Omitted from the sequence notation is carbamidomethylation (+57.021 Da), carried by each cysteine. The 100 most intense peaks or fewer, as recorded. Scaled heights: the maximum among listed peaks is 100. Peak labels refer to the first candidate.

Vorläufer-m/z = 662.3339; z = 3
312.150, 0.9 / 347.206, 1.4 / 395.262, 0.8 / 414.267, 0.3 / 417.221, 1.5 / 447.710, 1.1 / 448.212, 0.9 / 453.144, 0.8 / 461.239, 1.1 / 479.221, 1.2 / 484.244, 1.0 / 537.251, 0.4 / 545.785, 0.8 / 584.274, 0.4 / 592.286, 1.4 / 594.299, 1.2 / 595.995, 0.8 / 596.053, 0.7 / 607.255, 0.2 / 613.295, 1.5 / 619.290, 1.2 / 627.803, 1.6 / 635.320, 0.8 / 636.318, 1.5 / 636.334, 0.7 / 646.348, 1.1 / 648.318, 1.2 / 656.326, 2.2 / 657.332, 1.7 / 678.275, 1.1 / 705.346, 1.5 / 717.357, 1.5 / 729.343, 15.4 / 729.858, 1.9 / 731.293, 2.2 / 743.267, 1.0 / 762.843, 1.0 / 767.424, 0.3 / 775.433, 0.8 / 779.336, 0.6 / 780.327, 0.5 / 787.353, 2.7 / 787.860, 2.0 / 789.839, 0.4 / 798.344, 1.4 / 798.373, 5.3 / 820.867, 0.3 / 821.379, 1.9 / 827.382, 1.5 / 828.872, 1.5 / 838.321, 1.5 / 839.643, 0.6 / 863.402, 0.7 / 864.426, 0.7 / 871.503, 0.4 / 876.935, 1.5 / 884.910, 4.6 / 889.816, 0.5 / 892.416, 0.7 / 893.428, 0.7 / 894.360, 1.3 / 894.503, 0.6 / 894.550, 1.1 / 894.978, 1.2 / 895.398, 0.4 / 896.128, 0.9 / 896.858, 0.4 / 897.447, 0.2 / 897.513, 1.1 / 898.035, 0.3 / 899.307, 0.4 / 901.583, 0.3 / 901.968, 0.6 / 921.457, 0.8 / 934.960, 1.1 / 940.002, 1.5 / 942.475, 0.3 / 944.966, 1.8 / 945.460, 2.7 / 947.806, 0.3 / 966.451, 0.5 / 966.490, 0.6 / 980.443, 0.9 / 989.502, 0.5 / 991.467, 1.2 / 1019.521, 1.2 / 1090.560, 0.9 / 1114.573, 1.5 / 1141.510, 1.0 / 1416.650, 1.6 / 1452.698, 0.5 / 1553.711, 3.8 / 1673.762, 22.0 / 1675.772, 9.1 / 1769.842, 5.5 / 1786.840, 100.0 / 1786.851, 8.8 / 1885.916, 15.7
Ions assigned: 1786.840 -> y15, 1673.762 -> y14, 1885.916 -> y16, 729.343 -> y12++, 1769.842 -> y15-NH3, 798.373 -> y6, 884.910 -> y15-H2O++, 656.326 -> parent-H2O+++, 828.872 -> y14-NH3++, 717.357 -> b13-H2O++, 1019.521 -> b9, 594.299 -> b11++, 934.960 -> y16-NH3++, 1090.560 -> b10, 635.320 -> y5, 395.262 -> b4-H2O, 545.785 -> b10++, 966.451 -> y8
Interpretation: VVLTDYRGDAPYTYHSK
Estimated probability: 0.90
Mods: none
Elemental formula: C90H133N23O28
Calculated monoisotopic mass: 1983.9690 Da
Error: +5.5 ppm
Backbone bonds with an ion: 8 of 16
Protein match: Secreted protein (Fjoh_4129, A5FCD1)
Protein positions: 89-105
Species: Flavobacterium johnsoniae

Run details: This one is from Flavobacterium johnsoniae. The sample: medium: CYE medium. The digesting enzyme was trypsin. Instrument of acquisition: timsTOF Pro.